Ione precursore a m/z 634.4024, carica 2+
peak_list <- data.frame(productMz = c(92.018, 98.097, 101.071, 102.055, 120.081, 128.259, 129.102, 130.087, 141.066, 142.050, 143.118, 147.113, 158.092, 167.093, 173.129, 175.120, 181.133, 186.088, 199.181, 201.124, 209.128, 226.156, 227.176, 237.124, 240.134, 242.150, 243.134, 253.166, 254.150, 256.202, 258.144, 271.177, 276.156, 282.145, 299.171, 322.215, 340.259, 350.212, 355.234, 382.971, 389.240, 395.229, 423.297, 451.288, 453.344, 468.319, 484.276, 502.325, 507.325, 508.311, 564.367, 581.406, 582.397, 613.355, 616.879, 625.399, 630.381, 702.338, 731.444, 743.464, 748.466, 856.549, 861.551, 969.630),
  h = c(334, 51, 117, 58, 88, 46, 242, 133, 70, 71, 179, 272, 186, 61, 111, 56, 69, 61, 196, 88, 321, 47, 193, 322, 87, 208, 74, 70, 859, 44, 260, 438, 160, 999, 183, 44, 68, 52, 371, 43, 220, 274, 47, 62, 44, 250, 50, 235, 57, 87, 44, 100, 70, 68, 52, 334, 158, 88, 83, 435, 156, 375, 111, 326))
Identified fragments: imm. Q 101.071; imm. E 102.055; y1-18 129.102; y1-17 130.087; y1 147.113; a1 158.092; b1 186.088; int. LL-28 199.181; int. LL 227.176; int. LQ 242.150; int. LE 243.134; y2-18 258.144; a2 271.177; y2 276.156; b2-17 282.145; b2 299.171; int. LLI 340.259; int. ILQ 355.234; y3 389.240; b3-17 395.229; int. LLIL 453.344; int. LILQ 468.319; int. QLLE 484.276; y4 502.325; b4-18 507.325; b4-17 508.311; y5-17 613.355; precursor-18^2 625.399; y5 630.381; y6 743.464; b6-18 748.466; y7 856.549; b7-18 861.551; y8 969.630
Peptide matches: {"[Carbamidomethyl]-QLLILQLLEK": "60%"}
Measured neutral mass: 1266.790 Da

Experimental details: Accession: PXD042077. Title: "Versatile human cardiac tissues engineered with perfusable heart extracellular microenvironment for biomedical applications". Source species: Sus scrofa domesticus. The sample: material: decellularized heart extracellular matrix hydrogel. Digestion protease: trypsin. Acquisition: HCD on Q Exactive HF.